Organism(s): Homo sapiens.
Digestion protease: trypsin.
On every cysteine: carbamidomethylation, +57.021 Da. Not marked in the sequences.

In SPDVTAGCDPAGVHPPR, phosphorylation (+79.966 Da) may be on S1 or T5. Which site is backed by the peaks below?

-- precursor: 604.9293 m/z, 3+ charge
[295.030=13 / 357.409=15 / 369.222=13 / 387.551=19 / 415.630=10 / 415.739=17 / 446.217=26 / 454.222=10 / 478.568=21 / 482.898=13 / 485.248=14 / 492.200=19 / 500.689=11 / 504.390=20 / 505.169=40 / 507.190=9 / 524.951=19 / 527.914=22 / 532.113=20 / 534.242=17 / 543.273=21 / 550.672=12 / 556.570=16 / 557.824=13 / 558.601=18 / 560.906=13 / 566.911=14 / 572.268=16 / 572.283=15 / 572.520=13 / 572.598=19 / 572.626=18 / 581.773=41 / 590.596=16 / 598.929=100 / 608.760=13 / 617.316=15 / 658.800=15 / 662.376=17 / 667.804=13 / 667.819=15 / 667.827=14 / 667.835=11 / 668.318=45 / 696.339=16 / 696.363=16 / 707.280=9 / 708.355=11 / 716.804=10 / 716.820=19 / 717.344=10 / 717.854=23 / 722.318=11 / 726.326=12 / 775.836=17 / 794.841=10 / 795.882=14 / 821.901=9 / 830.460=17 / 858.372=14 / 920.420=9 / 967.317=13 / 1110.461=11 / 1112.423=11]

Modification site S1, peptide S[+79.9663]PDVTAGCDPAGVHPPR. S1 fits y13 2+ at 667.819 and y14 2+ at 717.344; the alternative, T5, fails to.

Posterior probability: 98%
Marked peaks:
- y3 +PPR, 369.222
- y6 +GVH, 662.376
- y8 +PA, 830.460
- y8 2+, 415.739
- y11 2+ +GCD, 581.773
- y13 2+ +TA, 667.819
- y14 2+ +V, 717.344
- y14 3+, 478.568
- y13-H2O 2+, 658.800
- y14-H2O 2+, 708.355
- b12-H3PO4, 1110.461
- b15-H3PO4 2+, 722.318
- precursor-H3PO4 3+, 572.268
- precursor-H2O 3+, 598.929
- precursor-H3PO4 3+ isotope, 572.598